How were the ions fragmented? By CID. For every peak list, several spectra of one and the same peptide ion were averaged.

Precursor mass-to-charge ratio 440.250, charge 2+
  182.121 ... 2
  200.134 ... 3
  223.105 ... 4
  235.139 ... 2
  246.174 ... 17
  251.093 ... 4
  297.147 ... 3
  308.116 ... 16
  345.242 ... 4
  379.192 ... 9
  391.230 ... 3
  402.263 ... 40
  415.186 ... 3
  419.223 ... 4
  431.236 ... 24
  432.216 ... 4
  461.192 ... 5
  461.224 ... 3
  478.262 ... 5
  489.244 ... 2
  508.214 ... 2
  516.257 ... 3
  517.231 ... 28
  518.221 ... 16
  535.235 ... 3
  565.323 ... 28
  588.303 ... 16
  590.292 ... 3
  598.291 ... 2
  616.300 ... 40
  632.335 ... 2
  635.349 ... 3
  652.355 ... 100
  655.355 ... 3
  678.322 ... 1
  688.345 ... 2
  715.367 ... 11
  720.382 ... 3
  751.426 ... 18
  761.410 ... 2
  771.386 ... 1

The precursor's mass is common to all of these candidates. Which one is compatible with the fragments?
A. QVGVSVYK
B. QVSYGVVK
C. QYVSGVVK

Best fit: B

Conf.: 0.99
Ions assigned: y2 246.174, y3 345.242, y4 402.263, y5 565.323, y6 652.355, y7 751.426, b5 535.235, b3-H2O 297.147, b4-NH3 461.192, b5-H2O 517.231, b5-NH3 518.221, b6-H2O 616.300, b7-H2O 715.367, a2 200.134, prec-H2O²⁺ 431.236, SY-CO internal 223.105, SY internal 251.093, SYG internal 308.116, YGVV internal 419.223